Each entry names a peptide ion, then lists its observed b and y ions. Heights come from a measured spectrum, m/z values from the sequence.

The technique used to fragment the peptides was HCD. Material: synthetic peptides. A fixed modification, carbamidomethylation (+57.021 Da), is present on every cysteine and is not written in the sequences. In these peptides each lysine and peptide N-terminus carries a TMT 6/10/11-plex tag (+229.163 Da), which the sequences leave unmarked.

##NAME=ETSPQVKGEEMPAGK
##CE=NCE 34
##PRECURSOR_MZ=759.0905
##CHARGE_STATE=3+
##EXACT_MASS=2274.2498
301.197|6.5 y4++;
359.213|33.9 b1+;
376.276|17.7 y1+;
433.297|17.7 y2+;
460.260|16.1 b2+;
504.334|9.7 y3+;
547.292|29.0 b3+;
601.387|100.0 y4+;
614.869|38.7 b7++;
643.379|9.7 b8++;
702.900|22.6 y9++;
707.901|38.7 b9++;
732.428|32.3 y5+;
752.434|8.1 y10++;
772.422|100.0 b10++;
837.942|48.4 b11++;
861.470|14.5 y6+;
864.990|38.7 y12++;
871.472|11.3 b6+;
886.469|4.8 b12++;
908.506|9.7 y13++;
921.987|9.7 b13++;
959.029|19.4 y14++;
990.513|4.8 y7+;
1047.534|16.1 y8+

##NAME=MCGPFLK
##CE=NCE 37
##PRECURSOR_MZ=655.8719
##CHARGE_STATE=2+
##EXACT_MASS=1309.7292
361.211|84.0 b1+;
367.244|4.0 y4++;
376.276|100.0 y1+;
489.360|38.0 y2+;
521.241|46.0 b2+;
578.263|34.0 b3+;
636.428|8.0 y3+;
675.316|3.0 b4+;
733.481|34.0 y4+;
790.502|34.0 y5+;
822.384|29.0 b5+;
935.468|21.0 b6+;
950.533|38.0 y6+

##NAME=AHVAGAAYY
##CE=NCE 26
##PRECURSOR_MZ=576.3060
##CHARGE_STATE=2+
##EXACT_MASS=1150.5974
182.081|4.0 y1+;
304.690|3.0 b4++;
333.200|12.0 b5++;
345.145|16.0 y2+;
368.719|52.0 b6++;
404.237|100.0 b7++;
416.182|1.0 y3+;
438.266|4.0 b2+;
485.769|13.0 b8++;
537.335|5.0 b3+;
608.372|6.0 b4+;
665.393|3.0 b5+;
736.430|13.0 b6+;
807.467|38.0 b7+;
970.531|5.0 b8+